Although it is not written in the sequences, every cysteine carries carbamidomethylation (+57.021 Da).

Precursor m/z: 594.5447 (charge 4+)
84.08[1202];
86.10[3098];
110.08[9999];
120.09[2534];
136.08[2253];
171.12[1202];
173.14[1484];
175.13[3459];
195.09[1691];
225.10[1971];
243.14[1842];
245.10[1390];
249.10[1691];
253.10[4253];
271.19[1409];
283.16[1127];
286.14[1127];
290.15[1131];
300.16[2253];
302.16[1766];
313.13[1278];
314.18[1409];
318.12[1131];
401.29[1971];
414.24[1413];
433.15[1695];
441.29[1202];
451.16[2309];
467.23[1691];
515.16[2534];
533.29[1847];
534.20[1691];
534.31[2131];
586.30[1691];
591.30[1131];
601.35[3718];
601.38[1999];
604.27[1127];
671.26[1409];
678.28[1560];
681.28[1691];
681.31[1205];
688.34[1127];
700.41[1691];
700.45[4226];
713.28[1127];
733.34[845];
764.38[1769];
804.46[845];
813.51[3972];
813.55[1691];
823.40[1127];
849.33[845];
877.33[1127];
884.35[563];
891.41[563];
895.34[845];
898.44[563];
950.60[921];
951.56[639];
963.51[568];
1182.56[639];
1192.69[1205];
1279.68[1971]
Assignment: DHM[Oxidation]DM[Oxidation]PSLHSLEHLVAEIIR (prob. 90%)
PTMs: oxidation on M3 and oxidation on M5
Molecular formula: C101H163N29O33S2
Monoisotopic mass: 2374.1410 Da
Precursor mass error: +3.7 ppm
Share of listed intensity explained: 15%
Cleavages seen: 6 of 19
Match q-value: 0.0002
Protein: S-ribosylhomocysteine lyase (luxS, O24931)
Species: Helicobacter pylori
Precursor neutral mass: 2374.150 Da
Order not shown by the fragments: D1-H2, M3-D4, M5-S10, L11-E12, L14-E17, I18-R20
Assignments:
  225.10 a2
  253.10 b2
  401.29 y3
  515.16 b4
  713.28 b12^2+
  813.51 y7
  1192.69 y10

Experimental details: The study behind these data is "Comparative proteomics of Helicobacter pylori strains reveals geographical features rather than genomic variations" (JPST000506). Sample details: organism: Helicobacter pylori. Digestion enzyme: trypsin.